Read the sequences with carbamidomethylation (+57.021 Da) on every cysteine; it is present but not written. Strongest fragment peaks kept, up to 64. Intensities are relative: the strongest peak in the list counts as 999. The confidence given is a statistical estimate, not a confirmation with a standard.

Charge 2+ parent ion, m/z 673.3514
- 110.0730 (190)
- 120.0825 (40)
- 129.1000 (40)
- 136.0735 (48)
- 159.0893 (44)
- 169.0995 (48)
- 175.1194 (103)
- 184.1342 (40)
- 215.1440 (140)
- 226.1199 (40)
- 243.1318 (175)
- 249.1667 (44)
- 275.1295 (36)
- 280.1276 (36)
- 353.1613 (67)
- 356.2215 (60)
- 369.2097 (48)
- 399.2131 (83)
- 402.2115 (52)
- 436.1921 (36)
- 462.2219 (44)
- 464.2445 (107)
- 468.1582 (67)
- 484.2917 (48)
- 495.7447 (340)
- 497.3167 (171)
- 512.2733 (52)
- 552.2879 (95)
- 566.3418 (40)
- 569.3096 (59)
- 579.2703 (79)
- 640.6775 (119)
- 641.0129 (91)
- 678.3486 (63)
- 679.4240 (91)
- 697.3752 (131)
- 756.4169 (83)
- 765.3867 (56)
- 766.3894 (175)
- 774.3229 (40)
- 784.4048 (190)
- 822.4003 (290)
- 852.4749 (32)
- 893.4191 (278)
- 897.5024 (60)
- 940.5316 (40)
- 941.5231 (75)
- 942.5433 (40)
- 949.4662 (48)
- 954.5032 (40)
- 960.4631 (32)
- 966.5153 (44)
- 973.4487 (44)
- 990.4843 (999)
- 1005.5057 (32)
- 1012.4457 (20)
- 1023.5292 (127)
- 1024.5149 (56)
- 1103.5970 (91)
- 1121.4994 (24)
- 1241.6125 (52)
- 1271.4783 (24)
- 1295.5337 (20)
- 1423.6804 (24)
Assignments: y(1) +R = 175.1194 | y(4) +STT = 464.2445 | y(5) +D = 579.2703 | y(6) +V = 678.3486 | y(7) +S = 765.3867 | y(8) +G = 822.4003 | y(9) +A = 893.4191 | y(10) +P = 990.4843 | y(10)++ = 495.7447 | y(11)++ +L = 552.2879 | b(2) +EI = 243.1318 | b(3) +L = 356.2215 | y(10)-NH3 = 973.4487 | PAG internal = 226.1199
Proposed peptides:
1. EILPAGSVDSTTR: 0.99
Chemical formula: C56H96N16O22 | Precursor error: -0.2 ppm | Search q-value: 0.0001 | Neutral mass: 1344.688 Da | Residues the ladder does not order: E1-I2, S10-T12

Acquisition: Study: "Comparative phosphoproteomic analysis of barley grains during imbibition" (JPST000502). Recorded for this sample: organism: Hordeum vulgare; strain: Golden Promise; material: embryo; extract: phosphopeptide enrichment (HAMMOC, titania). Cleaved with trypsin. Data were collected on TripleTOF 5600.